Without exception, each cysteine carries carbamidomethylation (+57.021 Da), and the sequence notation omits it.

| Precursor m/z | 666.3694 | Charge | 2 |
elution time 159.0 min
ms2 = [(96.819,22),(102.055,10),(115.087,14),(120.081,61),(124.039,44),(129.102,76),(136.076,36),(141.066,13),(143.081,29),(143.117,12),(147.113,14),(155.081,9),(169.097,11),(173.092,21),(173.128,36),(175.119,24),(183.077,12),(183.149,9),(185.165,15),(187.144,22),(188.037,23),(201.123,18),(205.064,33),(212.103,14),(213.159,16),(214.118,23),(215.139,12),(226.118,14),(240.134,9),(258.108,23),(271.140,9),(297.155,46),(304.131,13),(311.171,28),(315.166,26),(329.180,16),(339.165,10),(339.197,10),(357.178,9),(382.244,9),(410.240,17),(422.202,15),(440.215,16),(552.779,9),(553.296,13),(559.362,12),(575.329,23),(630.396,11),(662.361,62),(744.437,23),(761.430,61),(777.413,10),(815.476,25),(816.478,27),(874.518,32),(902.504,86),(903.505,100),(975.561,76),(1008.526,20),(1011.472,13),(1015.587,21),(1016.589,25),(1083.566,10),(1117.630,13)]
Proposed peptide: EAGVTLVSPFVGR (confident)
Mods: none
Elemental formula: C60H98N16O18
Calculated mass: 1330.7245 Da
Explained intensity: 30%
Backbone bonds with an ion: 7 of 12
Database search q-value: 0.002
Termini: one end was not made by the enzyme
What each peak is:
y9	975.56
y6	662.36
F immonium	120.08
y7	761.43
y8	874.52
y1	175.12
y5	575.33
b3	258.11
a2	173.09
b5-H2O	440.22
a4	329.18
b6-H2O	553.30
b2-H2O	183.08
a1	102.06
b4-H2O	339.17
b4	357.18

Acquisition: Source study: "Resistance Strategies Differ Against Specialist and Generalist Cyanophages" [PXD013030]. Sample conditions: organism: Synechococcus; treatment: uninfected. Proteolysis: trypsin. Precursors were fragmented using HCD; instrument: Q Exactive.